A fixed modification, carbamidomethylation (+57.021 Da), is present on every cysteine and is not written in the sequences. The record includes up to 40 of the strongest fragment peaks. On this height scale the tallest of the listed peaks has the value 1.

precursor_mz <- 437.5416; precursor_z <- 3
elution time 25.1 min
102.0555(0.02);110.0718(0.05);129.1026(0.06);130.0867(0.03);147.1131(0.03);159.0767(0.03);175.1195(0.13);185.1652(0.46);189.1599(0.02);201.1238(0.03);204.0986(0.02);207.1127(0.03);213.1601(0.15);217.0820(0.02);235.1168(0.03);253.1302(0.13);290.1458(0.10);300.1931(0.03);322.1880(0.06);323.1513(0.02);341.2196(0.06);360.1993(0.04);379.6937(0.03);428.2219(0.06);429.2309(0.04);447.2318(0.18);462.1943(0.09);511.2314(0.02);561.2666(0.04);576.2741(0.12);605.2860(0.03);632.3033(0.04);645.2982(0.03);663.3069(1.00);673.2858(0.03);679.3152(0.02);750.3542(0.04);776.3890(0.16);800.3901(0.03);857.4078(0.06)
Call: TGASHGPAAVGDDR
Assignment confidence: 99%
PTMs: none
Elemental formula: C52H83N19O21
Calculated monoisotopic mass: 1309.6011 Da
Share of listed intensity explained: 19%
Protein: RAB11 family interacting protein 5 (RAB11FIP5, A0A8V0Z6Q7)
Residues: 477-490
Observed mass: 1309.603 Da
Identified fragments:
110.0718 imm(H)
159.0767 b2
175.1195 y1
290.1458 y2
462.1943 y4
511.2314 b6
561.2666 y5
605.2860 y13^2
632.3033 y6
679.3152 b8
750.3542 b9
800.3901 y8
857.4078 y9

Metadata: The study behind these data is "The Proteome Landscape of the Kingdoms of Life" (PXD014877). Conditions of this sample: organism: Gallus gallus; fraction: high-pH fraction 7. Digestion: trypsin. Mass spectrometer Q Exactive, fragmentation HCD.